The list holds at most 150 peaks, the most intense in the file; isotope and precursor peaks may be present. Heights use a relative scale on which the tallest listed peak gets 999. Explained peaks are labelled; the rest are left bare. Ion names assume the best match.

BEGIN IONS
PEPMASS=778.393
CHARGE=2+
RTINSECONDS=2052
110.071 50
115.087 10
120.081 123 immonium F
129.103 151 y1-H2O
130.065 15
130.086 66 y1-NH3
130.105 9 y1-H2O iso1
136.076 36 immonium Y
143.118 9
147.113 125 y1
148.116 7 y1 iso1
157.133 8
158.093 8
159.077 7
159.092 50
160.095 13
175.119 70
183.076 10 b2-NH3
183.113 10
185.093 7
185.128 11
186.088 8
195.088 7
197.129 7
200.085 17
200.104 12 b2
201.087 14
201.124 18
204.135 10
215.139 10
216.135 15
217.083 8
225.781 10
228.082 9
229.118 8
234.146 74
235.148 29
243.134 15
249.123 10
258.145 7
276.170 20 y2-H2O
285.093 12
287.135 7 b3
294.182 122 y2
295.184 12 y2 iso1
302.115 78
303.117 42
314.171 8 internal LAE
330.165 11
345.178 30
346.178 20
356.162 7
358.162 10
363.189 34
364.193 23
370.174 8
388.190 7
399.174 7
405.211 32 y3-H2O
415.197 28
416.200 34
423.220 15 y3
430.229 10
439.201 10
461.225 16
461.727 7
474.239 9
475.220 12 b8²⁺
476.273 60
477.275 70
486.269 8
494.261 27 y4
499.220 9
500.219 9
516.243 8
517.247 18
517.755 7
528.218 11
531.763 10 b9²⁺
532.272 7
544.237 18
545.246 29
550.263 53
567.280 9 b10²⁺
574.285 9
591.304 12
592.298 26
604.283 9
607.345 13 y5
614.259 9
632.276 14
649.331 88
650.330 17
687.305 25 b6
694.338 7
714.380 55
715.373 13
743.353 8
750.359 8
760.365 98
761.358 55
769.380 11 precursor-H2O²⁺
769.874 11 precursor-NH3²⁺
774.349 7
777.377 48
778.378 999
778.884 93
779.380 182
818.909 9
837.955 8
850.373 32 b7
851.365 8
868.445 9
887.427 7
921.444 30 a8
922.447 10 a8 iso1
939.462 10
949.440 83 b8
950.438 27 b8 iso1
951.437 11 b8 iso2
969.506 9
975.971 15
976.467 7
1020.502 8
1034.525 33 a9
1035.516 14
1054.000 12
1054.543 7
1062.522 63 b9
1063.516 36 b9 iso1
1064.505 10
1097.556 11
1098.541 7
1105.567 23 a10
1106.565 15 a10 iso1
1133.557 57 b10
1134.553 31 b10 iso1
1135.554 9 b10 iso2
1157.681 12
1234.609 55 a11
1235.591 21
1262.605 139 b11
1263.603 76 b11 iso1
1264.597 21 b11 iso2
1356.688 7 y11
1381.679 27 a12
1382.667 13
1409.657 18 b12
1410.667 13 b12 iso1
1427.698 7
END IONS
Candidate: AQSERDYVLAEFK
P(correct): 99%
Other candidates: none close
Matched intensity: 34%
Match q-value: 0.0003
Precursor neutral mass: 1554.771 Da
Stretches of unproven order: A1-Q2, E4-D6

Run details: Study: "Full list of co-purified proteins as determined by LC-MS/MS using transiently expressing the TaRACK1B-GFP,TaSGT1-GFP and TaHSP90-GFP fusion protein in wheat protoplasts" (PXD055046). Organism: Triticum aestivum. Recorded for this sample: material: protoplasts; genotype: transient expression of TaSGT1-GFP; treatment: bait TaSGT1-GFP; time: 16 h after transfection; extract: immunoprecipitation eluate. Protease used: trypsin. MS/MS fragmentation: HCD.